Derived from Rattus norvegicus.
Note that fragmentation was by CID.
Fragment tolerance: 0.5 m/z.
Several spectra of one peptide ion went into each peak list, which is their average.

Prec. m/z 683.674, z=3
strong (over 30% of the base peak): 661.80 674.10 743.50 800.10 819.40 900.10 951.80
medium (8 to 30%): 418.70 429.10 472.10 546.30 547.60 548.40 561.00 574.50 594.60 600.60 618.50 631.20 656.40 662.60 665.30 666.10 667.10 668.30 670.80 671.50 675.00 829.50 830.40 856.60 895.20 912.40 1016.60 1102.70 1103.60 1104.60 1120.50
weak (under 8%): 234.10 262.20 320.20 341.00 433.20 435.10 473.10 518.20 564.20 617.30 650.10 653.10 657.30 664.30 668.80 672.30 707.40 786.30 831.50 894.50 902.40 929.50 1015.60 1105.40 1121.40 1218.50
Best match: SYSILYSDQGVSWKPYR, very high, 99%
Mods: none | Formula: C95H137N23O28 | Calculated monoisotopic mass: 2048.0003 Da | Share of listed intensity explained: 49% | Cleavages seen: 8 of 16 | Order not fixed by the main ion series: S1-Y2, S3-I4, Q9-V11, S12-K14, P15-R17
Interpreted peaks:
418.70: y6++
433.20: b4-H2O
435.10: y3
546.30: b5-H2O or y4-NH3
561.00: y9++
564.20: b5
600.60: y15+++
618.50: y10++
661.80: y11++
743.50: y12++
800.10: y13++
819.40: y6-NH3
856.60: y14++ or b15++
900.10: y15++
929.50: b8
1103.60: y9-NH3
1104.60: y9-NH3 iso1
1120.50: y9
1121.40: y9 iso1